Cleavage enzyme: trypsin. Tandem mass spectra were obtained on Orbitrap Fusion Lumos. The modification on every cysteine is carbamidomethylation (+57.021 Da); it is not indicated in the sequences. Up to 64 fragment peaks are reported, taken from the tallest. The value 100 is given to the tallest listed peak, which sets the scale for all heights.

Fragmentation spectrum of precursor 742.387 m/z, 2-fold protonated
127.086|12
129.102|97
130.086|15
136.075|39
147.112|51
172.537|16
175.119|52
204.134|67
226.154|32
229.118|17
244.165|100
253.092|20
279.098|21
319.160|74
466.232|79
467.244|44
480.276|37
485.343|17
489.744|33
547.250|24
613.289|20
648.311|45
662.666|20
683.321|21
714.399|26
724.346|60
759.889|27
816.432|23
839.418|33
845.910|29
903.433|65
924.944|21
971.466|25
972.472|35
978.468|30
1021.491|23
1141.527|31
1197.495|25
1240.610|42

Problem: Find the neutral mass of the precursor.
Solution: Result 1482.759 Da; calc: (m/z − 1.00728) × 2.

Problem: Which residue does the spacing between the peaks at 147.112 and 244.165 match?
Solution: Observed 97.053, residue mass 97.053, matched to proline (P).

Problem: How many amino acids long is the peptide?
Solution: 12 residues.

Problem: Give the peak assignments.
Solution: 147.112 y1, 244.165 y2, 714.399 y6, 229.118 b2, 978.468 b8, 489.744 b8++, 1141.527 b9, 1240.610 b10, 129.102 y1-H2O, 130.086 y1-NH3, 226.154 y2-H2O, 136.075 immonium Y

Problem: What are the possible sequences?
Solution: EVYQHLAHYVPK, probability 99%